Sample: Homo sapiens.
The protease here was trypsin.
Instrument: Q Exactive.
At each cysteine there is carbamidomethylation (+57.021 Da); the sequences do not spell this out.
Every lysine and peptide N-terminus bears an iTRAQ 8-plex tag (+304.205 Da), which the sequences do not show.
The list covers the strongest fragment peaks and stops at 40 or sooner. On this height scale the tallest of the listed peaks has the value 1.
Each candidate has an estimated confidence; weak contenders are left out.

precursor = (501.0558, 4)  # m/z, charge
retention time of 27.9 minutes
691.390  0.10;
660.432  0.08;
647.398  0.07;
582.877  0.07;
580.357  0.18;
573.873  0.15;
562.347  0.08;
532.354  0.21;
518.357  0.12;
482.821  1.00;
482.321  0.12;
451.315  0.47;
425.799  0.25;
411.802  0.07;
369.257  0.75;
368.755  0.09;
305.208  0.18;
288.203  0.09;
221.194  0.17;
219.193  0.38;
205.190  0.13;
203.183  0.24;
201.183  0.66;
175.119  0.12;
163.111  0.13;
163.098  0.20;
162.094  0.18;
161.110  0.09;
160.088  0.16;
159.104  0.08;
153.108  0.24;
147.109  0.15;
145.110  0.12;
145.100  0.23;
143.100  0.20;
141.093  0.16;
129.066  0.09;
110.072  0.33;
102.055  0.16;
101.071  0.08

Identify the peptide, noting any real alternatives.
1) KLNVTEQEK 99%

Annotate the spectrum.
451.32,y1
580.36,y2
369.26,b1²⁺
425.80,b2²⁺
482.82,b3²⁺
532.35,b4²⁺
582.88,b5²⁺
647.40,b6²⁺
562.35,y2-H2O
691.39,y3-NH3
573.87,b5-H2O²⁺
101.07,imm. Q
102.06,imm. E
305.21,cleaved tag